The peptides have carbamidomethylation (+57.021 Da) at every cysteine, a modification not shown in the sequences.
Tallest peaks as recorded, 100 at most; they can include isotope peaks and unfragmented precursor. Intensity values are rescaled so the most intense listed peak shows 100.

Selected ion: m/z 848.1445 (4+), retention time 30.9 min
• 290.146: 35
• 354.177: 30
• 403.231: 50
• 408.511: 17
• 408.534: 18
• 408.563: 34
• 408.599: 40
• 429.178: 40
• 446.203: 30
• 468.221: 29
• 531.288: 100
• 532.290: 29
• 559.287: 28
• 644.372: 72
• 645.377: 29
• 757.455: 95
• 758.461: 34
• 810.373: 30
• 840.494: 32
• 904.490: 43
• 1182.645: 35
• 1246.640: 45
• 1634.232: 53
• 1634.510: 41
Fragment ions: {"290.146": "y2", "403.231": "y3", "531.288": "y4", "644.372": "y5", "757.455": "y6", "904.490": "y7", "1246.640": "y10", "840.494": "y7-CH4SO", "1182.645": "y10-CH4SO", "446.203": "b4-H2O", "559.287": "b5-H2O", "354.177": "PQQ internal", "468.221": "PQQN internal", "532.290": "y4 isotope", "645.377": "y5 isotope", "758.461": "y6 isotope"}
Candidate peptides:
1. QTFSISSM[Oxidation]SENGYDPQQNLNDLM[Oxidation]LLQLDR: 0.90
Formula: C142H225N39O53S2
Bonds covered: 7 of 28
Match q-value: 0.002
Protein's organism: Homo sapiens
Residues the ladder does not order: Q1-L19, N20-L22, D28-R29

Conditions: Source species: Homo sapiens. Recorded for this sample: material: neutrophil extracellular trap proteins (nuclease-released); treatment: PMA (phorbol 12-myristate 13-acetate); dose: 50 nM; time: 4 h stimulation; medium: RPMI 1640 with 2% human AB serum. Digestion: trypsin. The instrument in this experiment was Q Exactive.